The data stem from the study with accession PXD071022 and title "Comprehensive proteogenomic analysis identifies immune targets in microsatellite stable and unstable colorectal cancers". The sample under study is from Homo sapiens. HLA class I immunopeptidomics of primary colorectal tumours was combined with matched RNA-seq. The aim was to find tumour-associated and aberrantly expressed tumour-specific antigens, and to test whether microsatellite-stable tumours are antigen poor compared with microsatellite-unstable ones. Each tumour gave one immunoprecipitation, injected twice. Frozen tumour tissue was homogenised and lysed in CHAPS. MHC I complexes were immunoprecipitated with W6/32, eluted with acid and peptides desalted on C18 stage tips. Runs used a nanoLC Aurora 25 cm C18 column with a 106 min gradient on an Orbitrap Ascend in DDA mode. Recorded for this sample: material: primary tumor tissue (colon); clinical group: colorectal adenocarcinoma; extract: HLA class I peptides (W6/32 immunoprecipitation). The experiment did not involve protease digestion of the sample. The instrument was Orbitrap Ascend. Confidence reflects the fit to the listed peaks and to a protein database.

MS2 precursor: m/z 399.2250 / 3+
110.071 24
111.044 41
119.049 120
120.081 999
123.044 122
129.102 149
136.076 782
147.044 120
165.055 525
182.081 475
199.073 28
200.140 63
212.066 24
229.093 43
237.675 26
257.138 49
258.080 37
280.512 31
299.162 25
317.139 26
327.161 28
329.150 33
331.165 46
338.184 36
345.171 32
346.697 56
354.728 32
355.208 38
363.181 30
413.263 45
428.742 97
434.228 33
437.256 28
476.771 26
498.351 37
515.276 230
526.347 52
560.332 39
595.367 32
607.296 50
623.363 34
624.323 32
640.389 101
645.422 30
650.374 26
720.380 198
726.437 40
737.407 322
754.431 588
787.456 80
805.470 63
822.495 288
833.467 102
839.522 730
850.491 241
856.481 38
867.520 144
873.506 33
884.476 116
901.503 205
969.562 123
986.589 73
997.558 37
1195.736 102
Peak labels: y(1) 182.081 | y(2) 329.150 | b(3) 413.263 | b(4) 526.347 | b(5) 640.389 | b(6) 754.431 | b(7) 867.520 | b(5)-NH3 623.363 | b(6)-NH3 737.407 | b(7)-NH3 850.491 | b(8)-NH3 997.558 | a(4) 498.351 | a(6) 726.437 | a(7) 839.522 | NN internal 229.093 | Imm-F 120.081 | Imm-Y 136.076
Interpretation: RKQINNIFY (prob. 0.99)
Mods: none
Calculated mass: 1194.6509 Da
Share of listed intensity explained: 56%
Bond coverage: 6 of 8
From protein: Serine/threonine-protein phosphatase 2A 56 kDa regulatory subunit gamma isoform (PPP2R5C, Q13362)
Location: 201-209
Taxon: Homo sapiens
Precursor neutral mass: 1194.653 Da